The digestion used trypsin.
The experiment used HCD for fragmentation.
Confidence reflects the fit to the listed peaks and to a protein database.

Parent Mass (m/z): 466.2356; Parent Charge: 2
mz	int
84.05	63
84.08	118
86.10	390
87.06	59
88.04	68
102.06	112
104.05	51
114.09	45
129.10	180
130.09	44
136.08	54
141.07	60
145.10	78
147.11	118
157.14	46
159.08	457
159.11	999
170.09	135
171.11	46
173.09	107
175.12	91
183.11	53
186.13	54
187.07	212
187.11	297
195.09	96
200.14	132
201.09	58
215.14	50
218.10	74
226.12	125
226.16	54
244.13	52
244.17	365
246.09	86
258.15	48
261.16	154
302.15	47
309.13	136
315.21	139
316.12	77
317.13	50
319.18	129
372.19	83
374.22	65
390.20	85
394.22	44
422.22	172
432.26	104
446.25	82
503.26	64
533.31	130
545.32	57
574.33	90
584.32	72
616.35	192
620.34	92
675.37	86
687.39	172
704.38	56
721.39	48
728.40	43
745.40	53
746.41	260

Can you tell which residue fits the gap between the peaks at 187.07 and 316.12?
Here the gap is 129.05, a match for glutamate (E) with its residue mass of 129.04.

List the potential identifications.
DAEAVMAPK
Confidence: 0.99

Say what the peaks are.
147.11 y1; 244.17 y2; 315.21 y3; 446.25 y4; 545.32 y5; 616.35 y6; 745.40 y7; 187.07 b2; 316.12 b3; 129.10 y1-18; 130.09 y1-17; 226.16 y2-18; 88.04 a1; 159.08 a2; 84.05 imm. E-18; 84.08 imm. K-17; 102.06 imm. E; 104.05 imm. M

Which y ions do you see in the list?
y1, y2, y3, y4, y5, y6 and y7.

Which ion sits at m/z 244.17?
m/z 244.17 = y2; the last 2 residues (PK), charge 1+.

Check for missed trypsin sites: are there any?
No site was missed.